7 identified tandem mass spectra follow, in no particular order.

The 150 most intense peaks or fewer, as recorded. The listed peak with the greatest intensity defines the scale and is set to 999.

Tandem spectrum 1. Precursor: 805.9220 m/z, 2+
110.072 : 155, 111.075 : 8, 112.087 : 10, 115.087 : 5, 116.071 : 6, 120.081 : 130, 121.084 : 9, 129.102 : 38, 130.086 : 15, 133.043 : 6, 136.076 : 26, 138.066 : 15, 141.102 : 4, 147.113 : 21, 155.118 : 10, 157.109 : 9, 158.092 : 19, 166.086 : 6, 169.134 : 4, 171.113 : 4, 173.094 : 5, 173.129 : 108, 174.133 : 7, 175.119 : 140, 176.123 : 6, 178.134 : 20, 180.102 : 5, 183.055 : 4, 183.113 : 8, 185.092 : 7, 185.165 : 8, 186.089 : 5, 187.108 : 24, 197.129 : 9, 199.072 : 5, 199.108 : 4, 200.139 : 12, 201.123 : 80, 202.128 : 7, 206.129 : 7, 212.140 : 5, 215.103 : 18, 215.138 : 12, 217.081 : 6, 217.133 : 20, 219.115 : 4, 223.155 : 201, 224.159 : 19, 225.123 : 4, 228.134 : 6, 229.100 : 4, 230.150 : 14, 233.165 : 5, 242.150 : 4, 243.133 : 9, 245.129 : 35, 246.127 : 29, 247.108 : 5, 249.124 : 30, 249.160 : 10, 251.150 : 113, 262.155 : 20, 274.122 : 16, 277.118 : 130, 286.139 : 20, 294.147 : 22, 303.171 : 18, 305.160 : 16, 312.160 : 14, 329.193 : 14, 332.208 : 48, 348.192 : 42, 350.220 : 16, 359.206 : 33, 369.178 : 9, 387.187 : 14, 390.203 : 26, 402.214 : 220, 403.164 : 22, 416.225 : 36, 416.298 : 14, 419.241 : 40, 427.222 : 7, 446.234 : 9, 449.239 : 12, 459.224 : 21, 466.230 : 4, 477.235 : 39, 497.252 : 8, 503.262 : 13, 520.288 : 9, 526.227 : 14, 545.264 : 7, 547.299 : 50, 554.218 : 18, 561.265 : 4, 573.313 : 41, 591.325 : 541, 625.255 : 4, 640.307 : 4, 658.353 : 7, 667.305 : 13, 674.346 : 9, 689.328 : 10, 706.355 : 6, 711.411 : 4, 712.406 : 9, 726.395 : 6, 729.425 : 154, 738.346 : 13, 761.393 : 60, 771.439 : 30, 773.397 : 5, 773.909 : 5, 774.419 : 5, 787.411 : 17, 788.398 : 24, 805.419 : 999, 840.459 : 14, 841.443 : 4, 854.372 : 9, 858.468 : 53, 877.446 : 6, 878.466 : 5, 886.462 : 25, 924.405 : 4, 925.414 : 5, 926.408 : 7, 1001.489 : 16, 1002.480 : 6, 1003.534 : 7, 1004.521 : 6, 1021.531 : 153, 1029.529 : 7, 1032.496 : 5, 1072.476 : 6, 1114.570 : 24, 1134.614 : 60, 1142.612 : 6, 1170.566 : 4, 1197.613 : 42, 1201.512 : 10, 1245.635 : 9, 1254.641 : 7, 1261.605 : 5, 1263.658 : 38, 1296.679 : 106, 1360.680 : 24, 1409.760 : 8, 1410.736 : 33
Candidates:
- SIFEIYEPSELKR (almost certain, 99%)
Modifications: none; Precursor error: -3.6 ppm; Explained intensity: 24%; Cleavages seen: 8 of 12; Precursor neutral mass: 1609.829 Da
Peak annotations: 729.425 -> y6, 1021.531 -> y8, 175.119 -> y1, 120.081 -> imm(F), 173.129 -> a2, 201.123 -> b2, 1134.614 -> y9, 858.468 -> y7, 348.192 -> b3, 477.235 -> b4, 1263.658 -> y10, 1410.736 -> y11, 390.203 -> int(IFE), 136.076 -> imm(Y), 459.224 -> b4-H2O, 158.092 -> y1-NH3, 416.298 -> y3, 840.459 -> y7-H2O, 449.239 -> a4, 112.087 -> imm(R-NH3), 157.109 -> y1-H2O, 121.084 -> imm(F)+i, 183.113 -> b2-H2O, 202.128 -> b2+i, 174.133 -> a2+i, 176.123 -> y1+i, 841.443 -> y7-NH3, 711.411 -> y6-H2O

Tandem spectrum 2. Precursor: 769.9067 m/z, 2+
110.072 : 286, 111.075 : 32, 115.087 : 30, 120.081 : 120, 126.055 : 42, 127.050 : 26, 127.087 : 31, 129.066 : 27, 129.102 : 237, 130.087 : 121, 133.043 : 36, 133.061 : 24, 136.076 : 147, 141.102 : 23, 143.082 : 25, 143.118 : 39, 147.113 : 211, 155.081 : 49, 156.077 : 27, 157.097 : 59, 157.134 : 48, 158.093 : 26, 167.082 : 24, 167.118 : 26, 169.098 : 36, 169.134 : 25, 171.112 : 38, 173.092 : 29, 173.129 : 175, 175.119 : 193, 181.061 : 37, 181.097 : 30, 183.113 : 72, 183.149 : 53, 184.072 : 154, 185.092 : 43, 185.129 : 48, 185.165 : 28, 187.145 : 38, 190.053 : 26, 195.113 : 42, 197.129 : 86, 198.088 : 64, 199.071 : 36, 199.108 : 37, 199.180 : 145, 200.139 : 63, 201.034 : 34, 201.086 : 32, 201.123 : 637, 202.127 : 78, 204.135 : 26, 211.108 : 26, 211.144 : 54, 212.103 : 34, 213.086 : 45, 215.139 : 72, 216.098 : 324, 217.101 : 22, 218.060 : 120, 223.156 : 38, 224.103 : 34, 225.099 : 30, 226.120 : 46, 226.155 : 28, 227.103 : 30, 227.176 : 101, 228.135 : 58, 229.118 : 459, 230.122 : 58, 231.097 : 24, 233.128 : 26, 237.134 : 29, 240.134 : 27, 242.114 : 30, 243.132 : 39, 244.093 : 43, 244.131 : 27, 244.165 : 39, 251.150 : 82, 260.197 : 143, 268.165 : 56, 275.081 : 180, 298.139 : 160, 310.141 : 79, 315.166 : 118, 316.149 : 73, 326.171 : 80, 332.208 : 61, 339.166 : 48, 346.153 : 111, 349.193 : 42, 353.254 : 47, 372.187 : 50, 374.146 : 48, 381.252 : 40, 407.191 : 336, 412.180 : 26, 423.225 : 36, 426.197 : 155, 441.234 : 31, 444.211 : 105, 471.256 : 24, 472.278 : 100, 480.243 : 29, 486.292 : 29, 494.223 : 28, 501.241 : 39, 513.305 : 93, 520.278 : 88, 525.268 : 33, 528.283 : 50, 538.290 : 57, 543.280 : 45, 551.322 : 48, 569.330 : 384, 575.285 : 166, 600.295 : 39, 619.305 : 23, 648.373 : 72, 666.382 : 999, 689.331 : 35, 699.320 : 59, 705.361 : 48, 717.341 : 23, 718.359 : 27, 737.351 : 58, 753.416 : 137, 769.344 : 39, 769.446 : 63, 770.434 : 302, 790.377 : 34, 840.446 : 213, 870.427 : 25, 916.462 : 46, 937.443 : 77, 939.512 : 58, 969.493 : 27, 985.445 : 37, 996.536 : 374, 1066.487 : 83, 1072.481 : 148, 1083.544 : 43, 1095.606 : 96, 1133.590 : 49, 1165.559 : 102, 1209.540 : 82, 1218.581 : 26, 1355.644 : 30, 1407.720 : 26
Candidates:
- DLSQVGVSSPPPDIK (almost certain, 99%)
Modifications: none; Precursor error: +0.0 ppm; Explained intensity: 53%; Cleavages seen: 12 of 14; Precursor neutral mass: 1537.799 Da
Peak annotations: 666.382 -> y6, 201.123 -> a2, 229.118 -> b2, 569.330 -> y5, 996.536 -> y10, 407.191 -> int(PPPD), 216.098 -> int(SQ), 129.102 -> y1-H2O, 840.446 -> y8, 147.113 -> y1, 298.139 -> b3-H2O, 426.197 -> b4-H2O, 260.197 -> y2, 753.416 -> y7, 130.087 -> y1-NH3, 315.166 -> int(SQV), 444.211 -> b4, 472.278 -> y4, 1095.606 -> y11, 520.278 -> int(PPPDI), 326.171 -> int(PDI), 310.141 -> int(PPD), 202.127 -> a2+i, 316.149 -> b3, 648.373 -> y6-H2O, 198.088 -> int(SQ-H2O), 200.139 -> int(QV-CO), 157.097 -> int(VG), 228.135 -> int(QV), 939.512 -> y9, 230.122 -> b2+i, 372.187 -> int(SQVG), 551.322 -> y5-H2O, 226.120 -> int(GVS-H2O), 543.280 -> b5, 213.086 -> int(PD), 185.092 -> int(SP), 195.113 -> int(PP), 600.295 -> b6, 423.225 -> int(PPDI), 525.268 -> b5-H2O, 244.131 -> int(GVS), 167.118 -> int(PP-CO), 211.108 -> b2-H2O, 167.082 -> int(SP-H2O), 217.101 -> int(SQ)+i

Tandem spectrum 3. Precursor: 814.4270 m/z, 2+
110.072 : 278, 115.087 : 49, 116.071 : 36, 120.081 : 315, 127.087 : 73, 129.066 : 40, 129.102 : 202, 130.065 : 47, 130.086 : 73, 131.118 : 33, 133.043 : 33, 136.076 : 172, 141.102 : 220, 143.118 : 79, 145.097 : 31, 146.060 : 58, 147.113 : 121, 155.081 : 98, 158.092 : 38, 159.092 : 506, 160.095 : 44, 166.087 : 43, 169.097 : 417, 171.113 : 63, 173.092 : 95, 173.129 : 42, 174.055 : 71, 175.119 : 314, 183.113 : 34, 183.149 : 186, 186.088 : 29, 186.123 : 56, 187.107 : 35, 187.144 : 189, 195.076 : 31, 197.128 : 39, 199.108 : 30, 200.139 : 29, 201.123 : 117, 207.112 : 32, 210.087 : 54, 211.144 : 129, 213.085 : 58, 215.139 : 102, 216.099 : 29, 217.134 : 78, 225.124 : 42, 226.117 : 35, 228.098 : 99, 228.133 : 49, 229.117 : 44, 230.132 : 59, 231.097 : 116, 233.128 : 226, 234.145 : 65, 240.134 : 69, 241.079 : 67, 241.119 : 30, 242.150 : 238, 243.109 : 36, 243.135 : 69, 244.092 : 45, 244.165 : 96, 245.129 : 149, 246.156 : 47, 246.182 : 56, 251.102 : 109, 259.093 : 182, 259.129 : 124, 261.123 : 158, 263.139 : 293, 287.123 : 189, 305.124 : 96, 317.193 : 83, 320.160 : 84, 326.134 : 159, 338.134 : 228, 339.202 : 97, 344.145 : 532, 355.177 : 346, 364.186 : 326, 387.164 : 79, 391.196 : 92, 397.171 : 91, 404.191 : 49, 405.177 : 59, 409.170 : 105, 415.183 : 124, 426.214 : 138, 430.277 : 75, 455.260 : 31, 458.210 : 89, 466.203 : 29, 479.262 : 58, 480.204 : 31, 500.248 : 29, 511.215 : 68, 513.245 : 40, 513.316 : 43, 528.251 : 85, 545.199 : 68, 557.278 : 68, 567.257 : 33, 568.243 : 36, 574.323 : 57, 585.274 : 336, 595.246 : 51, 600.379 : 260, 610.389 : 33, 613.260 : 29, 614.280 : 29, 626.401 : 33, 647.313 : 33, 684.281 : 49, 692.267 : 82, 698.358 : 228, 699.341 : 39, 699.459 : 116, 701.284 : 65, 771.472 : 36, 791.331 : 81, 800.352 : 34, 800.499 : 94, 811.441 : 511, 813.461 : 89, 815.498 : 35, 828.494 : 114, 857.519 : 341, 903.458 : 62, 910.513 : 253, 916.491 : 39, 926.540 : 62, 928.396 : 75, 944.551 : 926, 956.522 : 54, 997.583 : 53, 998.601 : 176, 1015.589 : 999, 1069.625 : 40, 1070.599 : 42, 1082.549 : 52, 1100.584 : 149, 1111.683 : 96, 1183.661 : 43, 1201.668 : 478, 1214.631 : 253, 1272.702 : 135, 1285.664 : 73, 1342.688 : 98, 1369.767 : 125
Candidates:
- EEPAWASGTVGLLAAR (almost certain, 99%)
Modifications: none; Precursor error: +1.8 ppm; Explained intensity: 33%; Cleavages seen: 12 of 15; From protein: WD and tetratricopeptide repeats protein 1 isoform X1 (LOC118276372, A0A9R0ECJ9); Precursor neutral mass: 1626.839 Da
Peak annotations: 1015.589 -> y11, 944.551 -> y10, 159.092 -> imm(W), 1201.668 -> y12, 355.177 -> int(PAW), 857.519 -> y9, 175.119 -> y1, 600.379 -> y6, 338.134 -> b3-H2O, 259.093 -> b2, 426.214 -> int(PAWA), 1272.702 -> y13, 1369.767 -> y14, 231.097 -> a2, 409.170 -> b4-H2O, 800.499 -> y8, 317.193 -> y3, 430.277 -> y4, 241.079 -> b2-H2O, 926.540 -> y10-H2O, 997.583 -> y11-H2O, 595.246 -> b5-H2O, 246.156 -> y2, 160.095 -> imm(W)+i, 1183.661 -> y12-H2O, 513.245 -> int(PAWAS), 158.092 -> y1-NH3, 216.099 -> int(ASG), 613.260 -> b5

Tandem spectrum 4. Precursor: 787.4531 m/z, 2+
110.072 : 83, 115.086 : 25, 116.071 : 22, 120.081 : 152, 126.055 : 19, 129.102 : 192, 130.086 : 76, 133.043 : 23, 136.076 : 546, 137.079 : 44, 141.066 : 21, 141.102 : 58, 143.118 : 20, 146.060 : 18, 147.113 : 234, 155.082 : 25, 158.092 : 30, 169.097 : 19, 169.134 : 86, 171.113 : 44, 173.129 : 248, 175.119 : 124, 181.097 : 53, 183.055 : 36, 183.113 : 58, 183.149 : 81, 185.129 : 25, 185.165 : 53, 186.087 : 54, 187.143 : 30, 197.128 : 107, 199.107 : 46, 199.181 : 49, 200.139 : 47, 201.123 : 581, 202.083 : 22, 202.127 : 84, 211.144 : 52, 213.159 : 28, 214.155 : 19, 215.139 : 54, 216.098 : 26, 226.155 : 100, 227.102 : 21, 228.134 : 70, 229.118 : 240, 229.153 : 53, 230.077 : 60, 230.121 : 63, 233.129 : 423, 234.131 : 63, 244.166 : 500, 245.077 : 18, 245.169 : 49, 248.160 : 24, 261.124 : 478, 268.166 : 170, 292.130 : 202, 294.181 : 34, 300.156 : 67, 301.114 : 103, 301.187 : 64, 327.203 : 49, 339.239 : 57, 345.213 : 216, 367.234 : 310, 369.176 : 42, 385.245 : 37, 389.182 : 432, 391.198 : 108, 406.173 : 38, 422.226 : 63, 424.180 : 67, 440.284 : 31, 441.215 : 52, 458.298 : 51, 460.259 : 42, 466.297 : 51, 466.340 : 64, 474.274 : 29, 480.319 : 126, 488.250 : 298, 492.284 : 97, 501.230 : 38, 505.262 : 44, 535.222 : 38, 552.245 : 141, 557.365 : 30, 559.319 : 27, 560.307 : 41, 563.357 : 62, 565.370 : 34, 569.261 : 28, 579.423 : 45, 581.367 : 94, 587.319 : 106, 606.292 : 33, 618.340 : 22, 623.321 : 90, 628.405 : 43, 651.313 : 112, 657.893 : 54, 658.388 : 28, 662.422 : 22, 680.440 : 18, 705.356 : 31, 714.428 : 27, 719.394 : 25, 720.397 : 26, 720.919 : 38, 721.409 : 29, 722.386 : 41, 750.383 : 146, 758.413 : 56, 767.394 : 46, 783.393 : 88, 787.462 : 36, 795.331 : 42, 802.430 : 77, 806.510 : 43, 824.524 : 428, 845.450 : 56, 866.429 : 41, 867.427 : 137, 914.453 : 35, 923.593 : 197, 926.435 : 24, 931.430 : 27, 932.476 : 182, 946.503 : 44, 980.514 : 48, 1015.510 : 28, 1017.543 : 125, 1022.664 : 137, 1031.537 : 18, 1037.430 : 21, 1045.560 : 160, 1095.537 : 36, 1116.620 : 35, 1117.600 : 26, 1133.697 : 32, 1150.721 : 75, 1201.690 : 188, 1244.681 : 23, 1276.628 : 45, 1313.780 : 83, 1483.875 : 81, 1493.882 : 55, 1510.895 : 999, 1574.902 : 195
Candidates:
- YPYQVVPVAVITPK (almost certain, 99%)
Modifications: none; Precursor error: +0.1 ppm; Explained intensity: 46%; Cleavages seen: 11 of 13; Precursor neutral mass: 1572.892 Da
Peak annotations: 136.076 -> imm(Y), 244.166 -> y2, 261.124 -> b2, 389.182 -> int(PYQ), 824.524 -> y8, 233.129 -> a2, 367.234 -> int(VPVA), 488.250 -> int(PYQV), 147.113 -> y1, 345.213 -> y3, 923.593 -> y9, 129.102 -> y1-H2O, 268.166 -> int(PVA), 750.383 -> b6, 552.245 -> b4, 1022.664 -> y10, 480.319 -> int(PVAVI), 1017.543 -> b9, 651.313 -> b5, 391.198 -> int(YQV), 587.319 -> int(PYQVV), 226.155 -> y2-H2O, 581.367 -> int(PVAVIT), 623.321 -> a5, 1313.780 -> y12, 130.086 -> y1-NH3, 1150.721 -> y11, 234.131 -> a2+i, 458.298 -> y4, 327.203 -> y3-H2O, 245.169 -> y2+i, 946.503 -> b8, 137.079 -> imm(Y)+i, 628.405 -> y6, 806.510 -> y8-H2O, 722.386 -> a6, 535.222 -> b4-NH3, 406.173 -> b3-H2O, 385.245 -> int(AVIT), 1133.697 -> y11-NH3, 440.284 -> y4-H2O, 557.365 -> y5

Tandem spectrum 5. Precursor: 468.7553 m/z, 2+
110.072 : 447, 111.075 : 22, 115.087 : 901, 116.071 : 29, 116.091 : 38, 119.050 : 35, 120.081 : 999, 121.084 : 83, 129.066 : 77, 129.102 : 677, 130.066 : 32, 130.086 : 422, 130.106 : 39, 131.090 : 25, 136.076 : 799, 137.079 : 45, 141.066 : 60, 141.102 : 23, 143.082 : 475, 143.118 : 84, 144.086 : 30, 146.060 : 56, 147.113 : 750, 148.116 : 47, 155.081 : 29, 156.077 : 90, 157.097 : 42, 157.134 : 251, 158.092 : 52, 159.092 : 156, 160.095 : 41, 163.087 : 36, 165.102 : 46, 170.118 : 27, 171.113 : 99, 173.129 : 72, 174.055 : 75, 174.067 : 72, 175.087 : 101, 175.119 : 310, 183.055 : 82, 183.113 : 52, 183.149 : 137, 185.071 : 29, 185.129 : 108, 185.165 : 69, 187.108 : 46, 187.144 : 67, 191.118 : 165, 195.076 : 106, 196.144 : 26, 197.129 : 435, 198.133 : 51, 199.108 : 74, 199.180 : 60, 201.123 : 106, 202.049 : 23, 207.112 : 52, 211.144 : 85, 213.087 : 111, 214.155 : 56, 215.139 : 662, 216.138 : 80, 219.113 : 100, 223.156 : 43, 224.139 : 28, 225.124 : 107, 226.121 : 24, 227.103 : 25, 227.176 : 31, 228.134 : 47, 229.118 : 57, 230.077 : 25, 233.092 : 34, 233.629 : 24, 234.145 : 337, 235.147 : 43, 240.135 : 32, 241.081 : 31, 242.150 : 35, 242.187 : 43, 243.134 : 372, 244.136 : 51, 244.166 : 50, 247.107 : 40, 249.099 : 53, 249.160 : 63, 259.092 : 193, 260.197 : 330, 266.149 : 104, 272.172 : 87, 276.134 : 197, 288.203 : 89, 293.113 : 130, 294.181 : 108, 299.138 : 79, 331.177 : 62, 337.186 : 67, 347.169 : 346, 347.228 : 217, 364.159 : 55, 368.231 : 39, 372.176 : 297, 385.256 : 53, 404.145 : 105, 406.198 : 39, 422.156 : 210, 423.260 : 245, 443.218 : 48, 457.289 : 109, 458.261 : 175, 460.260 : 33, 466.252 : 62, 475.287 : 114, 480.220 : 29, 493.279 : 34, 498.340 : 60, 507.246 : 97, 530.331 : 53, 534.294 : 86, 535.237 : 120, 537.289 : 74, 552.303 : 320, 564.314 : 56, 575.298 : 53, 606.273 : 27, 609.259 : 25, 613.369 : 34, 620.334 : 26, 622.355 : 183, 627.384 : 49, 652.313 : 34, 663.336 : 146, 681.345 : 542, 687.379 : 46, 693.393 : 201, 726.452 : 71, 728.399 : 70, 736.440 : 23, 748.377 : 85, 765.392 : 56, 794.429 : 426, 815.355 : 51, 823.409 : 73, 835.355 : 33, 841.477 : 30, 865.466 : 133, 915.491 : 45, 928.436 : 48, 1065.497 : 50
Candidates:
- AALEEYLK (almost certain, 99%)
Modifications: none; Precursor error: -0.4 ppm; Explained intensity: 38%; Cleavages seen: 7 of 7; Precursor neutral mass: 935.496 Da
Peak annotations: 115.087 -> a2, 136.076 -> imm(Y), 147.113 -> y1, 129.102 -> y1-H2O, 681.345 -> y5, 143.082 -> b2, 794.429 -> y6, 130.086 -> y1-NH3, 260.197 -> y2, 552.303 -> y4, 372.176 -> int(LEE), 423.260 -> y3, 422.156 -> int(EEY), 663.336 -> y5-H2O, 865.466 -> y7, 535.237 -> int(LEEY), 404.145 -> int(EEY-H2O), 534.294 -> y4-H2O, 148.116 -> y1+i, 137.079 -> imm(Y)+i, 242.187 -> y2-H2O, 130.106 -> y1-H2O+i, 406.198 -> int(EYL), 116.091 -> a2+i, 144.086 -> b2+i, 131.090 -> y1-NH3+i

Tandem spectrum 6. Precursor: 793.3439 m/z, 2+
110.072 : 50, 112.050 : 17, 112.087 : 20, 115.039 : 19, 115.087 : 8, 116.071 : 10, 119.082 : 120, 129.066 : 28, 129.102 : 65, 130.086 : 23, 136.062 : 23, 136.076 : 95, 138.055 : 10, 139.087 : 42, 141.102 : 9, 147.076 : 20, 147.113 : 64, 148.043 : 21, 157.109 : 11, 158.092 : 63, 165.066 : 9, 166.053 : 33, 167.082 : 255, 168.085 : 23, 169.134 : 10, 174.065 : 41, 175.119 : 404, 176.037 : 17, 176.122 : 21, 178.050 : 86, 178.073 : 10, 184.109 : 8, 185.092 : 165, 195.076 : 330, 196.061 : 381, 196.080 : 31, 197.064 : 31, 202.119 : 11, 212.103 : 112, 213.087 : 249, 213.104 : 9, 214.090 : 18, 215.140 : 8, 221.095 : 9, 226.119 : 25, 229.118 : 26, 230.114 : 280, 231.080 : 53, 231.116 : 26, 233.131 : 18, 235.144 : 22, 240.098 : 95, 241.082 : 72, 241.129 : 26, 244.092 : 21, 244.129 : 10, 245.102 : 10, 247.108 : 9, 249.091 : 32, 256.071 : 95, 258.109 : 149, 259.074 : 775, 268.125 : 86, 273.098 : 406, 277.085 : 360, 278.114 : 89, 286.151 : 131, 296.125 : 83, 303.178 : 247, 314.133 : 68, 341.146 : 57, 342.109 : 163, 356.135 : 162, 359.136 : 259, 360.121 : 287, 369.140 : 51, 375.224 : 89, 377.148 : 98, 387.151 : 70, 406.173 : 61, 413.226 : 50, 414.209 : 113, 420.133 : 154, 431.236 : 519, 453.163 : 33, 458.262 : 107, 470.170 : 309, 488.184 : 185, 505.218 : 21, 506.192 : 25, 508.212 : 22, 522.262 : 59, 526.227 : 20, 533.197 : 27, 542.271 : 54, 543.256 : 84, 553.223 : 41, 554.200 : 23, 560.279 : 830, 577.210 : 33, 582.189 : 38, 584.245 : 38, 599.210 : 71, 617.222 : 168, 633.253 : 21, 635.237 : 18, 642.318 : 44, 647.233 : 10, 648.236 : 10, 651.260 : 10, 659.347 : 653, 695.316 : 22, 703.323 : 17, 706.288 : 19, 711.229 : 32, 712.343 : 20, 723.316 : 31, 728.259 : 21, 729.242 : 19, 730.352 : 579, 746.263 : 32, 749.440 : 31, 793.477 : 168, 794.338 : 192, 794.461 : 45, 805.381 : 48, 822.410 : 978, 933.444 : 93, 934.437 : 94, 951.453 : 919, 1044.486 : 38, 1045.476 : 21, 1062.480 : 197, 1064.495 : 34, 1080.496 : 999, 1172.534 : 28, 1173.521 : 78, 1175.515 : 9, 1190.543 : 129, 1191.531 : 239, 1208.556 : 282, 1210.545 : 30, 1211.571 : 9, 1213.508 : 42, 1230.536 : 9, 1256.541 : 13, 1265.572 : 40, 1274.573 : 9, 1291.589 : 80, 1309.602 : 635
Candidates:
- EM[+15.9949]TQEEYVEQQR (almost certain, 99%)
Modifications: oxidation on M2; Precursor error: +0.4 ppm; Explained intensity: 65%; Cleavages seen: 10 of 11; Precursor neutral mass: 1584.673 Da
Peak annotations: 1080.496 -> y8, 822.410 -> y6, 951.453 -> y7, 560.279 -> y4, 259.074 -> b2-H2O, 659.347 -> y5, 1309.602 -> y10, 431.236 -> y3, 175.119 -> y1, 277.085 -> b2, 360.121 -> b3-H2O, 1208.556 -> y9, 230.114 -> int(TQ), 359.136 -> int(M[+15.9949]TQ-H2O), 213.087 -> b2-CH4SO, 303.178 -> y2, 1191.531 -> y9-NH3, 1062.480 -> y8-H2O, 488.184 -> b4-H2O, 617.222 -> b5-H2O, 258.109 -> int(QE), 286.151 -> y2-NH3, 1190.543 -> y9-H2O, 414.209 -> y3-NH3, 212.103 -> int(TQ-H2O), 377.148 -> int(M[+15.9949]TQ), 136.076 -> imm(Y), 240.098 -> int(QE-H2O), 933.444 -> y7-H2O, 543.256 -> y4-NH3, 1291.589 -> y10-H2O, 387.151 -> int(QEE), 314.133 -> b3-CH4SO, 158.092 -> y1-NH3, 542.271 -> y4-H2O, 369.140 -> int(QEE-H2O), 413.226 -> y3-H2O, 805.381 -> y6-NH3, 642.318 -> y5-NH3, 249.091 -> a2, 746.263 -> b6-H2O, 231.116 -> int(TQ)+i, 229.118 -> int(VE), 506.192 -> b4, 176.122 -> y1+i, 112.087 -> imm(R-NH3), 214.090 -> b2-CH4SO+i, 635.237 -> b5, 157.109 -> y1-H2O, 202.119 -> int(TQ-CO), 213.104 -> int(TQ-H2O)+i

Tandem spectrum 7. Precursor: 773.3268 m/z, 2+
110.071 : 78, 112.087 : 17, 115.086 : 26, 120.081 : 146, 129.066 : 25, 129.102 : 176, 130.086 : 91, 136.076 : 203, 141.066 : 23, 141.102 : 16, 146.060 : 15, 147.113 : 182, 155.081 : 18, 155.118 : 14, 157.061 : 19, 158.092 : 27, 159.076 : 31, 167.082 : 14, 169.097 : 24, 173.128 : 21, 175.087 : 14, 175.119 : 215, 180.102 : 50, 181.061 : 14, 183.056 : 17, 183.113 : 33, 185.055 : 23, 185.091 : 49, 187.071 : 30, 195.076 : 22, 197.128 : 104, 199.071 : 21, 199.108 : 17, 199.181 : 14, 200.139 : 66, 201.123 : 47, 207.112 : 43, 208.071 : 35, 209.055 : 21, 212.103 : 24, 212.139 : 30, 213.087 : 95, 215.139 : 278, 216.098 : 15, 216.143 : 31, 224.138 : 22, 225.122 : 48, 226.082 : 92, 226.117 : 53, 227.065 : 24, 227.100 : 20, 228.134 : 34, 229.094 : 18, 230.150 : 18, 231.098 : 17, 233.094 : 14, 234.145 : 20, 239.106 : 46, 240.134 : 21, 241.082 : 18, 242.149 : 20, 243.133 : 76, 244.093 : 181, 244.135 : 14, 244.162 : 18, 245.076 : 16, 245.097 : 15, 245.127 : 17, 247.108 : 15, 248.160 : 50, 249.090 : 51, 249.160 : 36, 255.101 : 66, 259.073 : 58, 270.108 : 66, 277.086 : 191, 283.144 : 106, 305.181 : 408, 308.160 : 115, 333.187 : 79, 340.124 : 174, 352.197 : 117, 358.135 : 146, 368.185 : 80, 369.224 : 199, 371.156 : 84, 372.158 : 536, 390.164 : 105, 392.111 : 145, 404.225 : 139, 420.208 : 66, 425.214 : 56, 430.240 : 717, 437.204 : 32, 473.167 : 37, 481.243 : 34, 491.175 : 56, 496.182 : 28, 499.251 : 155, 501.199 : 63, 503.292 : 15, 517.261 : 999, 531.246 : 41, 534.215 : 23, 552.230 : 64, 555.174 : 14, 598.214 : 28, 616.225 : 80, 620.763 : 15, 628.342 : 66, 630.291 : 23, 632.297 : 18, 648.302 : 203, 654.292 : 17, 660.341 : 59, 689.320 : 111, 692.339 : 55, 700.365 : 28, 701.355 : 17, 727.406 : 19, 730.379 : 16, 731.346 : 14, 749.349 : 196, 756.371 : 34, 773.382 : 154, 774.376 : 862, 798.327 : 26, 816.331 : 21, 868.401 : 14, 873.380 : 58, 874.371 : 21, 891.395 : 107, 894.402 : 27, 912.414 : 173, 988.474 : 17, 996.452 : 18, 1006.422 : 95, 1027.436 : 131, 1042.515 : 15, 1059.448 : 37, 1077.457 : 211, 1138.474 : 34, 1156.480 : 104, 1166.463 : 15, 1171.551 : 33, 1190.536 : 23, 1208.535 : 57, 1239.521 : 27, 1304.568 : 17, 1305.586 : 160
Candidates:
- ELM[+15.9949]EDYTMPDGTK (almost certain, 99%)
Modifications: oxidation on M3; Precursor error: +1.0 ppm; Explained intensity: 44%; Cleavages seen: 11 of 12; Precursor neutral mass: 1544.639 Da
Peak annotations: 517.261 -> y5, 372.158 -> b3-H2O, 305.181 -> y3, 215.139 -> a2, 136.076 -> imm(Y), 648.302 -> y6, 749.349 -> y7, 277.086 -> int(M[+15.9949]E), 147.113 -> y1, 129.102 -> y1-H2O, 912.414 -> y8, 499.251 -> y5-H2O, 392.111 -> int(M[+15.9949]ED), 1027.436 -> y9, 390.164 -> b3, 1156.480 -> y10, 213.087 -> int(PD), 130.086 -> y1-NH3, 371.156 -> int(PDGT), 616.225 -> b5-H2O, 243.133 -> b2, 420.208 -> y4, 270.108 -> int(PDG), 501.199 -> b4-H2O, 259.073 -> int(M[+15.9949]E-H2O), 249.090 -> int(M[+15.9949]E-CO), 248.160 -> y2, 185.091 -> int(PD-CO), 225.122 -> b2-H2O, 1138.474 -> y10-H2O, 216.143 -> a2+i, 159.076 -> int(GT), 894.402 -> y8-H2O, 1239.521 -> y11-CH4SO, 227.065 -> int(ED-H2O), 141.066 -> int(GT-H2O), 630.291 -> y6-H2O, 230.150 -> y2-H2O, 245.076 -> int(ED), 555.174 -> int(M[+15.9949]EDY), 233.094 -> int(TM), 244.135 -> b2+i

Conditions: Species in the dataset: Spodoptera frugiperda and Trichoplusia ni. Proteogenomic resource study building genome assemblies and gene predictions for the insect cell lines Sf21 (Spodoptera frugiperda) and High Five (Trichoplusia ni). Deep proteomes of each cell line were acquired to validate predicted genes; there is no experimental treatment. The digesting enzyme was trypsin. These are deconvoluted peaks, so an ion of higher charge, the precursor included, can appear at its 1+ m/z.